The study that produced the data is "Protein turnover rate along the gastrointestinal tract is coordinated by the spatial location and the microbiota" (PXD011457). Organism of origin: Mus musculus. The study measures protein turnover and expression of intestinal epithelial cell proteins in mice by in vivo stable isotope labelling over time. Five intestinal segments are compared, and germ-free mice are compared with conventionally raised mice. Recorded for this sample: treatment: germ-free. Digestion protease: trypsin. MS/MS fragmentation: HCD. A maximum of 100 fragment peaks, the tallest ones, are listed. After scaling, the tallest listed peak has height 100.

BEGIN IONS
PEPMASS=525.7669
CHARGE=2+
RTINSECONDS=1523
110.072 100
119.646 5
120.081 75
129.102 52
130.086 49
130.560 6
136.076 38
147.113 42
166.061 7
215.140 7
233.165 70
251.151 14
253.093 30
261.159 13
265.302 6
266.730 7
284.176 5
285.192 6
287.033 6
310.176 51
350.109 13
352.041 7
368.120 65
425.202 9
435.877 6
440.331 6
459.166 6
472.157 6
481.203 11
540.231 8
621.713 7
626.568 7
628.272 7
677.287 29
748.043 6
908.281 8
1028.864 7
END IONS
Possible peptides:
#1 IFIHDDYK (confidence 99%)
Formula: C50H71N11O14
Calculated mass: 1049.5182 Da
Precursor mass error: +1.0 ppm
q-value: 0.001
Protein match: 2-5A-dependent ribonuclease (Rnasel, Q05921)
Protein's organism: Mus musculus
Labelled peaks: imm H (110.072); imm F (120.081); y1-H2O (129.102); y1-NH3 (130.086); imm Y (136.076); y1 (147.113); a2 (233.165); int. IH (251.151); int. HD (253.093); b2 (261.159); y2 (310.176); int. HDD (368.120); y3 (425.202); int. IHDD (481.203); y4 (540.231); y5 (677.287)